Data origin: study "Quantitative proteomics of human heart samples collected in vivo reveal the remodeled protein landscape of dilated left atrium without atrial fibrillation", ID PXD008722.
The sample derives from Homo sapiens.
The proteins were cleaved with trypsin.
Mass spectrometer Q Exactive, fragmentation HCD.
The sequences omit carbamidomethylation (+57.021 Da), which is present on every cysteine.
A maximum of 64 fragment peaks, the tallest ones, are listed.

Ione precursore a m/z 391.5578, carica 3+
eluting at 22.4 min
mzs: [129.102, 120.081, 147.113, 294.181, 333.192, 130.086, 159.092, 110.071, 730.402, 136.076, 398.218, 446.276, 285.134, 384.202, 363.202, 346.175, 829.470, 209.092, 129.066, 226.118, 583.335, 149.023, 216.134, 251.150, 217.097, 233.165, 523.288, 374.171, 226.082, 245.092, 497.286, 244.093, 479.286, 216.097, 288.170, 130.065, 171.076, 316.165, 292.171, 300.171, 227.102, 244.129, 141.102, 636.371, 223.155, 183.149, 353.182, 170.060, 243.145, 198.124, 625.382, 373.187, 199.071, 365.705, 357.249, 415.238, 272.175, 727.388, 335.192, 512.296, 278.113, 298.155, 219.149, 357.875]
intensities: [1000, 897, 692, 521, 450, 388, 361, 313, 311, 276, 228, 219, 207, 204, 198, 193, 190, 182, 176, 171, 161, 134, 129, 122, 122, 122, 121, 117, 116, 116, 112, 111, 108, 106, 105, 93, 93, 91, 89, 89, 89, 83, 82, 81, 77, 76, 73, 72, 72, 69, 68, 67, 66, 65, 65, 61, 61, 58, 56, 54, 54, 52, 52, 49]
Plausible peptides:
1. TNKVFHIWK, probability 99%
Chemical formula: C57H85N15O12
Calculated monoisotopic mass: 1171.6502 Da
Mass error: +1.2 ppm
Intensity explained: 63%
Backbone bonds with an ion: 8 of 8
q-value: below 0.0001
Protein match: Protein NipSnap homolog 3B (NIPSNAP3B, Q9BS92)
Protein positions: 81-89
Measured neutral mass: 1171.652 Da
Order not shown by the fragments: none
Fragment ions: y1 at 147.113, y2 at 333.192, y3 at 446.276, y4 at 583.335, y4^2 at 292.171, y5 at 730.402, y5^2 at 365.705, y6 at 829.470, y6^2 at 415.238, y7^2 at 479.286, y8^3 at 357.875, b2 at 216.097, b6 at 727.388, y1-H2O at 129.102, y1-NH3 at 130.086, y2-NH3 at 316.165, b2-NH3 at 199.071, int. HI-CO at 223.155, int. NK at 243.145, int. HI at 251.150, int. IW-CO at 272.175, int. FH at 285.134, int. IW at 300.171, int. VFH at 384.202, int. FHI at 398.218, int. VFHI at 497.286, int. KVFH at 512.296, immonium H at 110.071, immonium F at 120.081, immonium W at 159.092